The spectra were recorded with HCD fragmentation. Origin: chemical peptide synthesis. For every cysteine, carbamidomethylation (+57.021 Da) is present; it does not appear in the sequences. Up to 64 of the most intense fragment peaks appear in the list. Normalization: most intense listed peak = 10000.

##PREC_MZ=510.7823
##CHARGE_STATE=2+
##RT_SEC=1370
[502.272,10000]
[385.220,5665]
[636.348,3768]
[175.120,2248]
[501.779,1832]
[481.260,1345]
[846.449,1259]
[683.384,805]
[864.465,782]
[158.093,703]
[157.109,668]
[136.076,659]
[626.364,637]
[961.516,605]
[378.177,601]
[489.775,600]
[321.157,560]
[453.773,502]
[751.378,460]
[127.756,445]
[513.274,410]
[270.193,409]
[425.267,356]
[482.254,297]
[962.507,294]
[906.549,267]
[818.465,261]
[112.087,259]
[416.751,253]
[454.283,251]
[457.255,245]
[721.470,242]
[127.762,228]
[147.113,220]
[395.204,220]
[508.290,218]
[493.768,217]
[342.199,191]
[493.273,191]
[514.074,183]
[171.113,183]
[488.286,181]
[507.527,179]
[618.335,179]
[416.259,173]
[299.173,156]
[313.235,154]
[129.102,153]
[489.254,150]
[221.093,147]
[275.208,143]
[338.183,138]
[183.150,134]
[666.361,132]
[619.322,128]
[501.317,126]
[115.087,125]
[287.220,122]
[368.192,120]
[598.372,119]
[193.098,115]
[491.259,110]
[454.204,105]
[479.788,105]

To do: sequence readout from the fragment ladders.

Given a precursor m/z of 510.7823 and a charge of 2+, the neutral mass equals 1019.550 Da.

y ions read from the C-terminal end; the starting point is water plus a proton (19.018):
y1 175.120: +156.102 = R
y2 338.183: +163.063 = Y
y3 395.204: +57.021 = G
y4 508.290: +113.086 = L/I
y5 636.348: +128.058 = Q
y6 751.378: +115.030 = D
y7 864.465: +113.087 = L/I
Mass difference, last y ion to MH+: 156.09 = R

With a proton (1.007) as the starting point, the b ladder from the N-terminus reads:
b2 270.193: +269.186 = a mass that would fit L/I + R
b3 385.220: +115.027 = D
b4 513.274: +128.054 = Q
b5 626.364: +113.090 = L/I
b6 683.384: +57.020 = G
b7 846.449: +163.065 = Y
Whole peptide (MH+, less water) minus the last b ion: 156.10 = R

Peptide match RLDQLGYR; calc. mass 1019.551 Da. The masses do not tell L from I, so that choice is not read from the ladders.

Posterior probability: 99%
Annotated peaks: immonium R-NH3 (112.087), immonium Y (136.076), y_1-H2O (157.109), y_1-NH3 (158.093), internal LG (171.113), y_1 (175.120), internal GY-CO (193.098), internal GY (221.093), b_2 (270.193), internal QLG (299.173), y_2-NH3 (321.157), y_2 (338.183), b_6++ (342.199), b_3-NH3 (368.192), y_3-NH3 (378.177), b_3 (385.220), y_3 (395.204), y_4-NH3 (491.259), p-H2O++ (501.779), p-NH3++ (502.272), y_4 (508.290), b_4 (513.274), a_5 (598.372), y_5-NH3 (619.322), b_5 (626.364), y_5 (636.348), b_6-NH3 (666.361), b_6 (683.384), y_6 (751.378), b_7 (846.449), y_7 (864.465)